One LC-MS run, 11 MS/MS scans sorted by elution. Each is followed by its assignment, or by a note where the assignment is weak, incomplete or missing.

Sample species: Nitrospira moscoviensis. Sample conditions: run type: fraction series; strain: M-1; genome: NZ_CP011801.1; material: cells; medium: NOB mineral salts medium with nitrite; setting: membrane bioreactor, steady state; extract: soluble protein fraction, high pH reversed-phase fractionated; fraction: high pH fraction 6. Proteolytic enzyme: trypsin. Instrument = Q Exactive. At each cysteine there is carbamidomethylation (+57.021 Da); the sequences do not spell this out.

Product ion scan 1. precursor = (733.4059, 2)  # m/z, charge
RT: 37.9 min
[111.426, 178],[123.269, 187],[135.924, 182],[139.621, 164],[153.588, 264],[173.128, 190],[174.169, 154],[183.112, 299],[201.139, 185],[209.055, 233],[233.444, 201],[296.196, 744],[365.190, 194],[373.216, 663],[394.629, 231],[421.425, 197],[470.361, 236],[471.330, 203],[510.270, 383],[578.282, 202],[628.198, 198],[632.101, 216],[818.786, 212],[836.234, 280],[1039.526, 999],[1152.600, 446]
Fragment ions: 173.128 a2+, 183.112 b2-H2O+, 296.196 b3-H2O+, 365.190 int. NLH, 373.216 y3+, 510.270 y4+, 1039.526 y10+, 1152.600 y11+
Ranked matches:
- VTILGSGTNLHPTR (confidence 90%)
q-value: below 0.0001; Taxon: Nitrospira moscoviensis; Neutral mass: 1464.797 Da

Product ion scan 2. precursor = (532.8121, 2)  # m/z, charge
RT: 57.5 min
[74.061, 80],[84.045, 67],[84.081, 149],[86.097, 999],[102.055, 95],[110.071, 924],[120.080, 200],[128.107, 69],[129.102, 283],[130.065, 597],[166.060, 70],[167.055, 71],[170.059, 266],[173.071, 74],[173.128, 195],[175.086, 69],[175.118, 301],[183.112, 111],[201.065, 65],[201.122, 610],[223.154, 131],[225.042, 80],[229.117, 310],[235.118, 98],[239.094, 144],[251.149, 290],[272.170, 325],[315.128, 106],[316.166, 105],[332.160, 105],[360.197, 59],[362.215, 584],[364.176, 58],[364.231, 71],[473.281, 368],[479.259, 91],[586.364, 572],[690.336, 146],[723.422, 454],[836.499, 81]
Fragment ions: 86.097 immonium L/I, 110.071 immonium H, 175.118 y1+, 201.122 a2+, 223.154 int. IH-CO, 229.117 b2+, 251.149 int. IH, 360.197 y3+, 362.215 y6++, 364.231 int. LIH, 473.281 y4+, 479.259 b4+, 586.364 y5+, 723.422 y6+, 836.499 y7+
Ranked matches:
- DLIHLINAR (confidence 99%)
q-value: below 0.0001; Taxon: Nitrospira moscoviensis; Neutral mass: 1063.610 Da

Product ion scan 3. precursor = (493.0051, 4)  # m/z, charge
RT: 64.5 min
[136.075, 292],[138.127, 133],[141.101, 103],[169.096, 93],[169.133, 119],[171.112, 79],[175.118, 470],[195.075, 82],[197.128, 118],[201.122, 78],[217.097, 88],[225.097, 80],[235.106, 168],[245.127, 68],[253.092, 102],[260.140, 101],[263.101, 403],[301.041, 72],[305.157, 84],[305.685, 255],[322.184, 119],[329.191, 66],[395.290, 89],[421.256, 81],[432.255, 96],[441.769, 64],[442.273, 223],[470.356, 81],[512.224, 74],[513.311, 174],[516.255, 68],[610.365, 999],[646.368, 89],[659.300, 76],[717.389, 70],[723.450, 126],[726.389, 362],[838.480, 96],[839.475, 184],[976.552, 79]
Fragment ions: 136.075 immonium Y, 141.101 a2+, 169.096 b2+, 175.118 y1+, 305.157 y2-NH3+, 322.184 y2+, 421.256 int. HLGL, 726.389 y6+, 839.475 y7+
Ranked matches:
- APDHPVVNYHLGLAYFR (confidence 90%)
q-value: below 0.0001; Taxon: Nitrospira moscoviensis; Neutral mass: 1967.991 Da
Further peaks fit a co-eluting peptide: FDLPAIGPR (2+), giving 263.101 b2+, 329.191 y3+, 442.273 y4+, 513.311 y5+, 610.365 y6+, 723.450 y7+

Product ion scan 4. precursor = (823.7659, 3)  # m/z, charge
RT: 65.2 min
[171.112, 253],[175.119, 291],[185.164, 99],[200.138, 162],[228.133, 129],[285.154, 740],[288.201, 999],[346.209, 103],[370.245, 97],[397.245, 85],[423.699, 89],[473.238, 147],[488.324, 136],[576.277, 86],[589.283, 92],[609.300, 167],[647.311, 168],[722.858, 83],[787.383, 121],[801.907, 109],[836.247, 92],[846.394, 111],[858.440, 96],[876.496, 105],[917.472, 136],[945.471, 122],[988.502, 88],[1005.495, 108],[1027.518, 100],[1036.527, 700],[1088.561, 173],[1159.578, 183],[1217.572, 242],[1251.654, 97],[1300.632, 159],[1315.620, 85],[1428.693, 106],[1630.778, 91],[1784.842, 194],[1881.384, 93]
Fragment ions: 171.112 b2+, 175.119 y1+, 200.138 int. LN-CO, 228.133 int. LN, 285.154 b3+, 288.201 y2+, 801.907 y14++, 858.440 y15++, 917.472 y7+, 1027.518 y19-H2O++, 1036.527 y19++
Ranked matches:
- GLNLPGTTISAPTLTDKDRDDIR (confidence 90%)
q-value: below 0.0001; Taxon: Nitrospira moscoviensis; Neutral mass: 2468.276 Da

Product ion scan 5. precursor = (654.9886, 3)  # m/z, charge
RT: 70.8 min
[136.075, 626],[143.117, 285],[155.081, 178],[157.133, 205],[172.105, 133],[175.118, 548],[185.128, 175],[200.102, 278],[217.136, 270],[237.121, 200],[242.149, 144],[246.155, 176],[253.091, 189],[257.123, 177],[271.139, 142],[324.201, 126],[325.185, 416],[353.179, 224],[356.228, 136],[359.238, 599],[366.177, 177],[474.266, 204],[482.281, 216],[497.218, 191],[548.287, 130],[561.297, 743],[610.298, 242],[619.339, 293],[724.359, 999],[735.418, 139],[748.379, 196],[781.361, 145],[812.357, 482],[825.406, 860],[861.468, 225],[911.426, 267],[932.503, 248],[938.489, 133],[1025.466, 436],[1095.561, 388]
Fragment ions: 136.075 immonium Y, 157.133 int. LA-CO, 175.118 y1+, 185.128 int. LA, 217.136 a2+, 246.155 y2+, 253.091 int. DH, 359.238 y3+, 366.177 int. IDH, 474.266 y4+, 497.218 b4+, 561.297 y5+, 610.298 b5+, 724.359 y6+, 812.357 b7+, 825.406 y7+, 911.426 b8+, 938.489 y8+, 1025.466 b9+
Ranked matches:
- MIDHLSDVNLTYSDLAR (confidence 99%)
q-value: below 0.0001; Taxon: Nitrospira moscoviensis; Neutral mass: 1961.944 Da
Further peaks fit a co-eluting peptide: QAGILAAAGIYALEHHVAR (3+), giving 200.102 b2+, 257.123 b3+, 482.281 y4+, 619.339 y5+, 748.379 y6+, 861.468 y7+, 932.503 y8+, 1095.561 y9+

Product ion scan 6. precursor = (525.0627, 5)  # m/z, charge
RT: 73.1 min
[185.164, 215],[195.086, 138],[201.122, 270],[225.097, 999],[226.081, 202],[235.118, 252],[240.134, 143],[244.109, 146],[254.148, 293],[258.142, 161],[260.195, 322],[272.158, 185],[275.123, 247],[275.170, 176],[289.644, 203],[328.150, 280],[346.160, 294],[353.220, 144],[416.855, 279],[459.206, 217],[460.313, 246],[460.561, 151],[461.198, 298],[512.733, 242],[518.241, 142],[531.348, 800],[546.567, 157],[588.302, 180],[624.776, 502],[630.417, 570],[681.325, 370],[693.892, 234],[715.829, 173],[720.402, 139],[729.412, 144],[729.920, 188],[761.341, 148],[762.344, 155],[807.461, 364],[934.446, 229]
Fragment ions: 195.086 int. HG, 201.122 int. SL, 225.097 b2+, 235.118 int. HP, 240.134 int. VAS-H2O, 254.148 int. ASL-H2O, 258.142 int. VAS, 260.195 y2+, 272.158 int. ASL, 416.855 b11+++, 459.206 b4+, 460.313 y4+, 531.348 y5+, 624.776 b11++, 630.417 y6+, 681.325 b12++, 761.341 b13++
Ranked matches:
- SHPHYVFAHGDICDQNLVASLLK (confidence 90%)
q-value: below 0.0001; Taxon: Nitrospira moscoviensis; Neutral mass: 2620.277 Da

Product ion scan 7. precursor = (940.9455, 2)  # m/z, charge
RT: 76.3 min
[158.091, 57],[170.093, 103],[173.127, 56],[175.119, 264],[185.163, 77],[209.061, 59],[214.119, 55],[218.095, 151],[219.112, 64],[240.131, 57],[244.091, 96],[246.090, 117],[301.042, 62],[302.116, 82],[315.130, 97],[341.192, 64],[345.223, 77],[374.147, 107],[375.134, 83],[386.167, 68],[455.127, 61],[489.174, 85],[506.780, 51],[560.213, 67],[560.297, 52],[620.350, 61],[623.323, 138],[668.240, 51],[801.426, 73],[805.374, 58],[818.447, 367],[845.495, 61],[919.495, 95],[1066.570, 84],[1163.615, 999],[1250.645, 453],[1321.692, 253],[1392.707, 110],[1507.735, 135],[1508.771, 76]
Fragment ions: 158.091 y1-NH3+, 175.119 y1+, 218.095 a2+, 244.091 int. QD, 246.090 b2+, 315.130 int. QDA, 345.223 y3+, 374.147 b3+, 375.134 int. MQD, 386.167 int. QDAA, 489.174 b4+, 560.213 b5+, 620.350 y6+, 801.426 y8-NH3+, 818.447 y8+, 919.495 y9+, 1066.570 y10+, 1163.615 y11+, 1250.645 y12+, 1321.692 y13+, 1392.707 y14+, 1507.735 y15+
Ranked matches:
- NMQDAASPFTPTAGFGIR (confidence 99%)
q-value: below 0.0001; Taxon: Nitrospira moscoviensis; Neutral mass: 1879.876 Da

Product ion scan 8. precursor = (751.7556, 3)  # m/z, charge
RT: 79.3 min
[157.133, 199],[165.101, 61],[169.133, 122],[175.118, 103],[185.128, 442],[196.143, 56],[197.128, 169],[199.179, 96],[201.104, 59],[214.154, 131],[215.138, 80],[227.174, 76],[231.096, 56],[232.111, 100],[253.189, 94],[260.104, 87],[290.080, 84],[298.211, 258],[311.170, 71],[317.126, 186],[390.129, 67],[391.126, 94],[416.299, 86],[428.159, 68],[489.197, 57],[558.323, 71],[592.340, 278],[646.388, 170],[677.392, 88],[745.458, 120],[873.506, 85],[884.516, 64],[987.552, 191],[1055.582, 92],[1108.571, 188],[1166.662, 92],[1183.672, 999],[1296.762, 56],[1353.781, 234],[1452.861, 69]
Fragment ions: 157.133 a2+, 169.133 int. PV-CO, 185.128 b2+, 197.128 int. PV, 199.179 int. IL-CO, 215.138 int. LT, 227.174 int. IL, 231.096 int. TE, 232.111 int. CV-CO, 260.104 int. CV, 290.080 int. EC, 298.211 b3+, 311.170 int. PVN, 317.126 int. CVG, 391.126 int. TEC, 416.299 y3+, 592.340 y10++, 646.388 y5+, 677.392 y12++, 745.458 y6+, 873.506 y7+, 987.552 y8+, 1166.662 y10-NH3+, 1183.672 y10+, 1296.762 y11+, 1353.781 y12+, 1452.861 y13+
Ranked matches:
- LAILTECVGLPVNQVTELRK (confidence 99%)
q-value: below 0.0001; Taxon: Nitrospira moscoviensis; Neutral mass: 2252.245 Da

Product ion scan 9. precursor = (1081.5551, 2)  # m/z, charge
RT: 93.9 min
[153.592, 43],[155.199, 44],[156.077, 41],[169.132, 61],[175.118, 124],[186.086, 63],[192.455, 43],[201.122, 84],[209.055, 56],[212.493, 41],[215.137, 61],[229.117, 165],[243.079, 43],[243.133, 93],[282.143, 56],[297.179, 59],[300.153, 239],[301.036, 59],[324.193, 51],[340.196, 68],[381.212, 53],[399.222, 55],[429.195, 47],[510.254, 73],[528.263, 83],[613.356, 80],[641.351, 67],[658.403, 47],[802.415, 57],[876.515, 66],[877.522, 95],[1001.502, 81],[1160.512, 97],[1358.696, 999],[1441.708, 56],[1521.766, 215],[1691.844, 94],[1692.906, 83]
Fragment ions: 175.118 y1+, 201.122 a2+, 215.137 int. LE-CO, 229.117 b2+, 243.133 int. LE, 282.143 int. LEG-H2O, 300.153 int. LEG, 324.193 b3-H2O+, 399.222 int. VLEG, 510.254 b5-H2O+, 528.263 b5+, 613.356 a6+, 641.351 b6+, 1001.502 y9+, 1358.696 y12+, 1521.766 y13+, 1691.844 y15+
Ranked matches:
- EVLEGLYPFLNEQATSPVR (confidence 90%)
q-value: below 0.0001; Taxon: Nitrospira moscoviensis; Neutral mass: 2161.096 Da

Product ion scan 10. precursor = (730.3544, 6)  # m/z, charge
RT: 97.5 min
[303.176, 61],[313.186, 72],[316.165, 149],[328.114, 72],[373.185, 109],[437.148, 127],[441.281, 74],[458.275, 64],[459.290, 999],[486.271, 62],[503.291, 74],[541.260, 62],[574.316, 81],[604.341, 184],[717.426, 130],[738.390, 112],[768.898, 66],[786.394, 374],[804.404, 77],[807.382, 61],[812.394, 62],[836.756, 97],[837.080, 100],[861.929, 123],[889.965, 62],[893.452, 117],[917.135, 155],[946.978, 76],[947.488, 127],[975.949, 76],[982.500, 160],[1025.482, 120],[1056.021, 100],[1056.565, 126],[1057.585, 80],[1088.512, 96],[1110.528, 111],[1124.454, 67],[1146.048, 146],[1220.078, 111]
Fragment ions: 313.186 int. VVN, 316.165 int. PFA, 328.114 int. DPD, 373.185 int. PFAG, 437.148 int. EFC, 441.281 y4-H2O+, 459.290 y4+, 486.271 int. PFAGI, 541.260 b6-H2O+, 574.316 y5+, 786.394 y7+, 836.756 y22+++, 893.452 y24+++, 917.135 y25+++, 1124.454 b10+
Ranked matches:
- GTEVTAEFCEFLPFAGIVVNTRPFKVENHDADPDDPKSK (confidence 60%)
Neutral mass: 4376.083 Da

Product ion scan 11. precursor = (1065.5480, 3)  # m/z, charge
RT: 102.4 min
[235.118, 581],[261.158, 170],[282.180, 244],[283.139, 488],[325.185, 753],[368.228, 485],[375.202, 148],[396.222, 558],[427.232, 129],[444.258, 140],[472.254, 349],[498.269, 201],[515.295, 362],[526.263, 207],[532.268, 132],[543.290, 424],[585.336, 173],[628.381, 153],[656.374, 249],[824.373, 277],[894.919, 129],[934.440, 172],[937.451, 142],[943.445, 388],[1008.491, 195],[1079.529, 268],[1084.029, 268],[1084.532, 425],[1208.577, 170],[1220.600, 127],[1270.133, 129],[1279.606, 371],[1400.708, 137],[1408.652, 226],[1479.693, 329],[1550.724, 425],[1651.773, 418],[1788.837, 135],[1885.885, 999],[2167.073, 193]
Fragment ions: 235.118 int. PH, 261.158 int. LF, 282.180 int. PLA, 283.139 b3+, 325.185 int. PNL, 368.228 a4+, 375.202 int. NLF, 396.222 b4+, 472.254 int. PNLF, 515.295 a5+, 526.263 b5-NH3+, 532.268 y4+, 543.290 b5+, 585.336 int. PNLFI, 628.381 a6+, 656.374 b6+, 824.373 y6+, 894.919 y16++, 934.440 y17-H2O++, 937.451 y7+, 943.445 y17++, 1008.491 y8+, 1079.529 y9+, 1084.029 y20++, 1084.532 y20++ isotope, 1208.577 y10+, 1220.600 y23++, 1270.133 y24++, 1279.606 y11+, 1408.652 y12+, 1479.693 y13+, 1550.724 y14+, 1651.773 y15+, 1788.837 y16+, 1885.885 y17+, 2167.073 y20+
Ranked matches:
- APNLFIVTATPLAPHTAAEAEAAIYEELDR (confidence 99%)
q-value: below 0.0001; Taxon: Nitrospira moscoviensis; Neutral mass: 3193.622 Da